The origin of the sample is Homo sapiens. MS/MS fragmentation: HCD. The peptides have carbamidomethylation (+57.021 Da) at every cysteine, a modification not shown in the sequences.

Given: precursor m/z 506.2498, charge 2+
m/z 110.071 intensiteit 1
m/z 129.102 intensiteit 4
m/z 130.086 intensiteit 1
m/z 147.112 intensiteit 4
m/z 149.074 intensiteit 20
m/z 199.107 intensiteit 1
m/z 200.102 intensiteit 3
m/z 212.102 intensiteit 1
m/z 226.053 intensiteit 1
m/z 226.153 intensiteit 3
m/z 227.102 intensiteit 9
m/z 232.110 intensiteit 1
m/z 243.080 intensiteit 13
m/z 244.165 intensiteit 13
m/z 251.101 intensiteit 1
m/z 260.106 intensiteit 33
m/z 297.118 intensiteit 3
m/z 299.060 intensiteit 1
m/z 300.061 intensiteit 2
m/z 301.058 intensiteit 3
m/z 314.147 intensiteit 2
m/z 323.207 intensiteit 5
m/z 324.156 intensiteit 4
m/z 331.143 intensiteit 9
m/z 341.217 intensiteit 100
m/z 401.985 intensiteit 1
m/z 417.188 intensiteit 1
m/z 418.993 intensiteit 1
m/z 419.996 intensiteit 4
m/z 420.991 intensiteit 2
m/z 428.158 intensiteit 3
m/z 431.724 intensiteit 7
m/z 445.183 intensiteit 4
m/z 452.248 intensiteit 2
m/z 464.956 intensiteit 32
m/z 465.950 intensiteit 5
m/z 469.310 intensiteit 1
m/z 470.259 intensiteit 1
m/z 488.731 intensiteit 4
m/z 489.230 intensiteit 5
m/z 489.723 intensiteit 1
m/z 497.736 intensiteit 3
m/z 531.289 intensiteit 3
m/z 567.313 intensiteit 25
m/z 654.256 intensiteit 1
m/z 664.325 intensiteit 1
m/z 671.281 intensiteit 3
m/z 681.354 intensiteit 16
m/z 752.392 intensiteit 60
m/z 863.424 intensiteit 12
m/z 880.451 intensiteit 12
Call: MQANPEPPK
Assignment confidence: confident, 99%
PTMs: none | Elemental formula: C43H70N12O14S | Monoisotopic mass: 1010.4855 Da | Mass error: -0.5 ppm | Organism: Homo sapiens | Residues whose order the peaks leave open: none
Matched peaks: y1-H2O 129.102, y1-NH3 130.086, y1 147.112, internal PE-CO 199.107, internal QA 200.102, internal NP 212.102, y2-H2O 226.153, internal PE 227.102, a2 232.110, b2-NH3 243.080, y2 244.165, b2 260.106, internal QAN 314.147, y3-H2O 323.207, internal PEP 324.156, b3 331.143, y3 341.217, a4 417.188, b4-NH3 428.158, y8-H2O++ 431.724, b4 445.183, y4-H2O 452.248, y4 470.259, parent-NH3++ 497.736, y5 567.313, b6-NH3 654.256, y6-NH3 664.325, b6 671.281, y6 681.354, y7 752.392, y8-NH3 863.424, y8 880.451